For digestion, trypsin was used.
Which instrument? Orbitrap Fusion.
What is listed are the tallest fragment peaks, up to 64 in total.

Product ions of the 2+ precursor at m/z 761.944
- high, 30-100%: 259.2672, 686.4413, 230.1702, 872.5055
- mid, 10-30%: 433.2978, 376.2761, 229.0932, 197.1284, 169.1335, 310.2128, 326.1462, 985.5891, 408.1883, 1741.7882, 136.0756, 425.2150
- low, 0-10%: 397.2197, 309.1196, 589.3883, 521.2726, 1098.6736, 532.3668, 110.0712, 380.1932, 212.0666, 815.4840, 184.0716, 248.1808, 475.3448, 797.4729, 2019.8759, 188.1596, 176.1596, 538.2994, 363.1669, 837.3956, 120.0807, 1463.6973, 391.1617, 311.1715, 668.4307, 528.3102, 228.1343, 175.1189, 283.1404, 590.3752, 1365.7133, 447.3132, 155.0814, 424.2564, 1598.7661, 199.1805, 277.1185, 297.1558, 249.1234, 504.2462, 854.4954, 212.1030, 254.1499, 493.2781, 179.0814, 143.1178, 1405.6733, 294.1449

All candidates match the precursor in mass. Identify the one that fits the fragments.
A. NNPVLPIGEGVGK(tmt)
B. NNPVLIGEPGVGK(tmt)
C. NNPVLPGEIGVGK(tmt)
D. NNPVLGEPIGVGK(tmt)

Which one? B, NNPVLIGEPGVGK(tmt). For the b and y ions, the match counts are 10 for A, 13 for B, 10 for C and 10 for D.

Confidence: 0.99
Assigned peaks:
376.2761,y1
433.2978,y2
532.3668,y3
589.3883,y4
686.4413,y5
815.4840,y6
872.5055,y7
985.5891,y8
1098.6736,y9
229.0932,b2
326.1462,b3
425.2150,b4
538.2994,b5
797.4729,y6-H2O
854.4954,y7-H2O
590.3752,y10-H2O++
212.0666,b2-NH3
309.1196,b3-NH3
408.1883,b4-NH3
521.2726,b5-NH3
397.2197,a4
155.0814,internal-PG
169.1335,internal-PV-CO
197.1284,internal-PV
212.1030,internal-NP
254.1499,internal-PGV
310.2128,internal-PVL
311.1715,internal-NPV
424.2564,internal-NPVL
230.1702,tag ion